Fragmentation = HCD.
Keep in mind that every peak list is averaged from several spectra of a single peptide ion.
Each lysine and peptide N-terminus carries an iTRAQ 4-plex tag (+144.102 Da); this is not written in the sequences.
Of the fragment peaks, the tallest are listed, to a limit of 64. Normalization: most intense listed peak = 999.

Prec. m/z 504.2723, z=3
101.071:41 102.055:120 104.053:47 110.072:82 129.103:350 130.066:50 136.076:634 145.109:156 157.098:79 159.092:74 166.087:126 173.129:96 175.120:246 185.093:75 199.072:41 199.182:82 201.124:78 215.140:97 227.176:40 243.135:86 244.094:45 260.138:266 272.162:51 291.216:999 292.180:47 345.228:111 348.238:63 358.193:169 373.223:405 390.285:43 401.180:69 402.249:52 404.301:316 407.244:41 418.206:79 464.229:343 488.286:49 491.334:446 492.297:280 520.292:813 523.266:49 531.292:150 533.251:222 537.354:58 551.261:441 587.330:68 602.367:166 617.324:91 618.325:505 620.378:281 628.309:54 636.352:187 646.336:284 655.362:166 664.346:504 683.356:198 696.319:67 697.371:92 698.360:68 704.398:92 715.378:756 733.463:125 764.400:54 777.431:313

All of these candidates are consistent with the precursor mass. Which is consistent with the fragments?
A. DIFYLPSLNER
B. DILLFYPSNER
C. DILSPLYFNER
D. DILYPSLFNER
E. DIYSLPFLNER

DIFYLPSLNER, choice A. Matches among the b and y ions: 10 for A, 4 for B, 4 for C, 4 for D and 5 for E.

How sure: very strong
Peak assignments: 520.292 b3, 715.378 y6, 136.076 immonium Y, 618.325 y5, 373.223 b2, 492.297 a3, 260.138 b1, 175.120 y1, 683.356 b4, 358.193 y6^2+, 655.362 a4, 145.109 cleaved tag, 531.292 y4, 102.055 immonium E, 345.228 a2, 173.129 int(SL-CO), 697.371 y6-H2O, 157.098 int(PS-CO), 418.206 y3, 201.124 int(SL), 185.093 int(PS), 401.180 y3-NH3, 244.094 int(NE)